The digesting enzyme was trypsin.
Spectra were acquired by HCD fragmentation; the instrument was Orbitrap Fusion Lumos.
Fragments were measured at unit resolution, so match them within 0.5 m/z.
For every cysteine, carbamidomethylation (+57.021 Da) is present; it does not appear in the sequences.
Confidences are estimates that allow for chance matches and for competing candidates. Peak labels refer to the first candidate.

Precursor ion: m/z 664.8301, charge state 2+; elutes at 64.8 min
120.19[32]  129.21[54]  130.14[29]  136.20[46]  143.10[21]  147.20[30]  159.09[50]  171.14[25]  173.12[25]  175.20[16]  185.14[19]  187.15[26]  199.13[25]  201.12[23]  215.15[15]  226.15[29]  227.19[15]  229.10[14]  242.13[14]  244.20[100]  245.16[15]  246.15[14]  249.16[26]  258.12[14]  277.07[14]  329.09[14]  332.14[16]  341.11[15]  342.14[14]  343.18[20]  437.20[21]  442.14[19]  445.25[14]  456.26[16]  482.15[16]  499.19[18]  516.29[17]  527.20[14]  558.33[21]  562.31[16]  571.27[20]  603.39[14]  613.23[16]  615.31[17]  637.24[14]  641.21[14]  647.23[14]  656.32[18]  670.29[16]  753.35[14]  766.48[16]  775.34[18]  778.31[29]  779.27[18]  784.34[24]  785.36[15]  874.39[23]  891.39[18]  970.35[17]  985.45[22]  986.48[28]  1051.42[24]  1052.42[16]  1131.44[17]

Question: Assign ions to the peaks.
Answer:
| m/z | ion |
|---|---|
| 147.20 | y1 +K |
| 343.18 | y3 +VP |
| 456.26 | y4 +L |
| 571.27 | y5 +D |
| 670.29 | y6 +V |
| 784.34 | y7 +N |
| 986.48 | b8 |
| 129.21 | y1-H2O |
| 766.48 | y7-H2O |
| 341.11 | b3-H2O |
| 527.20 | b4-H2O |
| 641.21 | b5-H2O |
| 226.15 | b2-H2O or y2-H2O |
| 244.20 | y2 or b2 |
| 159.09 | Imm-W |
| 785.36 | y7 isotope |

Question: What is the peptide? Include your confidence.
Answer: ENDWNVDLVPK, 99%